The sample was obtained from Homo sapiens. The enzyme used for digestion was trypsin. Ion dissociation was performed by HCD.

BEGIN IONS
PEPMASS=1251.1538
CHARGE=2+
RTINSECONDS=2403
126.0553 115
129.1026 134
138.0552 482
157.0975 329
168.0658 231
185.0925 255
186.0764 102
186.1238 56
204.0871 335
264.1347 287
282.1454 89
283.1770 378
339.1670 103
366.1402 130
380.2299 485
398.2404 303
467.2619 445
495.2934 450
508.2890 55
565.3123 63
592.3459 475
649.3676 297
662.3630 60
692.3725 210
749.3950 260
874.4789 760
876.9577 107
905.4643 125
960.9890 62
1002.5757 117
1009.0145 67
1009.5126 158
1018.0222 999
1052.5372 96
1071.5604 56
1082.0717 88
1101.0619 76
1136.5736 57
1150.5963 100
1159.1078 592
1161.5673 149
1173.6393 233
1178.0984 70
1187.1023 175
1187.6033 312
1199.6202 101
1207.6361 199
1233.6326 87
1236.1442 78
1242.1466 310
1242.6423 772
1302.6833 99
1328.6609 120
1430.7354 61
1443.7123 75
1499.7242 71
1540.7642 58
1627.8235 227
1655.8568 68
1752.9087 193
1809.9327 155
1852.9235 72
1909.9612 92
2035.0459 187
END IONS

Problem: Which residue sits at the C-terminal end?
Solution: K, lysine.

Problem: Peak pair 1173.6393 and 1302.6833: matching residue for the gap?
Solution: The residue mass of glutamate (E) is 129.0426, which matches the gap of 129.0440.

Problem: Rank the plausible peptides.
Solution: SPPGKPQGPPQQEGNKPQGPPPPGK
Probability: 99%

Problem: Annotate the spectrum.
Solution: 129.10 -> y_1-18 | 157.10 -> a_2 | 185.09 -> b_2 | 186.12 -> y_2-18 | 264.13 -> b_3-18 | 282.15 -> b_3 | 283.18 -> y_3-18 | 339.17 -> b_4 | 380.23 -> y_4-18 | 398.24 -> y_4 | 467.26 -> b_5 | 495.29 -> y_5 | 508.29 -> internal-PGKPQ | 565.31 -> internal-PGKPQG | 592.35 -> y_6 | 649.37 -> y_7 | 692.37 -> b_7 | 749.40 -> b_8 | 874.48 -> y_9 | 876.96 -> y_17(2+) | 905.46 -> y_18(2+) | 960.99 -> y_19-17(2+) | 1002.58 -> y_10 | 1009.01 -> y_20-18(2+) | 1009.51 -> y_20-17(2+) | 1018.02 -> y_20(2+) | 1052.54 -> b_21(2+) | 1071.56 -> b_11 | 1082.07 -> y_21(2+) | 1101.06 -> b_22(2+) | 1150.60 -> y_23-17(2+) | 1159.11 -> y_23(2+) | 1173.64 -> y_12 | 1178.10 -> b_24(2+) | 1199.62 -> b_12 | 1207.64 -> y_24(2+) | 1242.15 -> prec-18(2+) | 1242.64 -> prec-17(2+) | 1302.68 -> y_13 | 1328.66 -> b_13 | 1430.74 -> y_14 | 1499.72 -> b_15 | 1627.82 -> b_16 | 1655.86 -> y_16 | 1752.91 -> y_17 | 1809.93 -> y_18 | 1852.92 -> b_18 | 1909.96 -> b_19 | 2035.05 -> y_20

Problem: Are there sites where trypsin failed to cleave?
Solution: The peptide contains none.

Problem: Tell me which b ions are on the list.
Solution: b2, b3, b4, b5, b7, b8, b11, b12, b13, b15, b16, b18, b19, b21, b22 and b24.